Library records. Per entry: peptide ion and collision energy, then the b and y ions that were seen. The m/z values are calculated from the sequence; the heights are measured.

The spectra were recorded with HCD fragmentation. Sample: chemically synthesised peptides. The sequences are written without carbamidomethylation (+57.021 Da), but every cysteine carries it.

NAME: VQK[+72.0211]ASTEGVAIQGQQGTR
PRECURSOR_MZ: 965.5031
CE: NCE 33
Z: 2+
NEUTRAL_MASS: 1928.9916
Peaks
175.119/41 = y1
228.134/46 = b2
428.250/100 = b3
461.247/19 = y4
499.287/21 = b4
646.327/46 = y6
774.385/53 = y7
887.469/43 = y8
958.506/93 = y9
1057.575/20 = y10
1114.596/77 = y11
1243.639/31 = y12
1344.687/32 = y13
1431.719/83 = y14
1502.756/66 = y15
1702.872/20 = y16

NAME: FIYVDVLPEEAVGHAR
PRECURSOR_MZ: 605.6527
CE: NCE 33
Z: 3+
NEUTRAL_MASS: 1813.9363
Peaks
175.119/4 = y1
220.622/1 = y4 2+
246.156/2 = y2
261.160/19 = b2
270.156/1 = y5 2+
305.675/1 = y6 2+
370.196/1 = y7 2+
383.215/2 = y3
424.223/5 = b3
434.717/1 = y8 2+
440.236/11 = y4
483.244/28 = y9 2+
523.292/1 = b4
539.305/7 = y5
539.786/6 = y10 2+
589.320/1 = y11 2+
610.342/9 = y6
638.318/2 = b5
646.833/1 = y12 2+
696.367/1 = y13 2+
737.387/1 = b6
739.385/12 = y7
834.441/1 = y15 2+
868.427/9 = y8
965.480/100 = y9
1078.564/14 = y10
1177.632/3 = y11
1292.659/8 = y12
1391.728/1 = y13

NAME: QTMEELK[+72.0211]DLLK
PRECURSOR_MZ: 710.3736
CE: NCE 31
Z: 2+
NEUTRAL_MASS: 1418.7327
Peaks
147.113/100 = y1
230.114/38 = b2
260.197/49 = y2
373.281/29 = y3
401.258/7 = y6 2+
488.308/59 = y4
490.197/19 = b4
530.300/3 = y8 2+
619.239/10 = b5
637.321/2 = b10 2+
646.344/11 = y10 2+
688.424/78 = y5
801.508/71 = y6
930.551/40 = y7
1059.593/41 = y8
1190.634/98 = y9
1291.681/12 = y10

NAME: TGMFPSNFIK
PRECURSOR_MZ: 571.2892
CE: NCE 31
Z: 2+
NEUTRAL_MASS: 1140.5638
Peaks
147.113/17 = y1
159.076/32 = b2
260.197/3 = y2
290.117/37 = b3
353.200/21 = y6 2+
407.265/5 = y3
426.734/6 = y7 2+
437.185/2 = b4
492.255/1 = y8 2+
521.308/4 = y4
534.238/1 = b5
608.340/10 = y5
705.393/100 = y6
852.461/36 = y7
882.381/1 = b8
983.502/5 = y8
1040.523/4 = y9

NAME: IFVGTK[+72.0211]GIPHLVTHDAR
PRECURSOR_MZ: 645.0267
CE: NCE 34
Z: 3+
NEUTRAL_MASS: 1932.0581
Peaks
175.119/76 = y1
246.156/66 = y2
261.160/45 = b2
523.281/20 = y9 2+
599.290/37 = y5
698.358/16 = y6
787.426/33 = y14 2+
811.442/15 = y7
836.960/34 = y15 2+
844.462/15 = b15 2+
1045.554/100 = y9

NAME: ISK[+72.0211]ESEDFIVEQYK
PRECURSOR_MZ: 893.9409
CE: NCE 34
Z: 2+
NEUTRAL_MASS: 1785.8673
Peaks
147.113/40 = y1
201.123/22 = b2
310.176/52 = y2
401.239/18 = b3
438.235/43 = y3
530.282/9 = b4
567.277/100 = y4
666.346/88 = y5
779.430/31 = y6
926.498/35 = y7
1041.525/44 = y8
1170.568/25 = y9
1257.600/86 = y10
1386.642/69 = y11
1586.758/7 = y12

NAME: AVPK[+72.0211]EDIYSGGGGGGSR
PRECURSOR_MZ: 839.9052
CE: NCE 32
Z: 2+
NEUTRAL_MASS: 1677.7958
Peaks
171.113/4 = b2
175.119/4 = y1
262.151/1 = y2
319.172/2 = y3
376.194/3 = y4
433.215/2 = y5
468.282/1 = b4
484.233/1 = y11 2+
490.237/1 = y6
547.258/7 = y7
597.324/1 = b5
604.280/12 = y8
691.312/22 = y9
706.326/5 = y14 2+
709.333/1 = b15 2+
712.351/1 = b6
752.849/1 = b16 2+
754.852/100 = y15 2+
825.435/1 = b7
854.375/32 = y10
967.459/8 = y11
1082.486/15 = y12
1211.529/24 = y13
1411.645/4 = y14
1508.698/6 = y15

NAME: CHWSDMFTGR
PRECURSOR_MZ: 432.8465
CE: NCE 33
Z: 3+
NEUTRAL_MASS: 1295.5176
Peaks
175.119/47 = y1
232.140/38 = y2
240.632/3 = y4 2+
298.097/84 = b2
333.188/100 = y3
480.257/88 = y4
484.176/29 = b3
571.208/7 = b4
611.297/8 = y5
686.235/46 = b5
726.324/2 = y6
817.276/7 = b6

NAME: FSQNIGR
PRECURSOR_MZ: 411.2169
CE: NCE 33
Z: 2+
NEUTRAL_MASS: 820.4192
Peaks
175.119/40 = y1
232.140/35 = y2
235.108/8 = b2
345.224/20 = y3
459.267/54 = y4
587.326/49 = y5
674.358/100 = y6

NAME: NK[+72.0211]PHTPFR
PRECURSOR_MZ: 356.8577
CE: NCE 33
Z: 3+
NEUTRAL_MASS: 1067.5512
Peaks
175.119/58 = y1
210.124/13 = y3 2+
260.648/1 = y4 2+
275.143/1 = b4 2+
315.166/11 = b2
322.187/20 = y2
325.666/1 = b5 2+
329.177/21 = y5 2+
374.193/2 = b6 2+
377.703/11 = y6 2+
412.219/2 = b3
419.240/100 = y3
520.288/78 = y4
549.278/2 = b4
657.347/34 = y5
754.399/7 = y6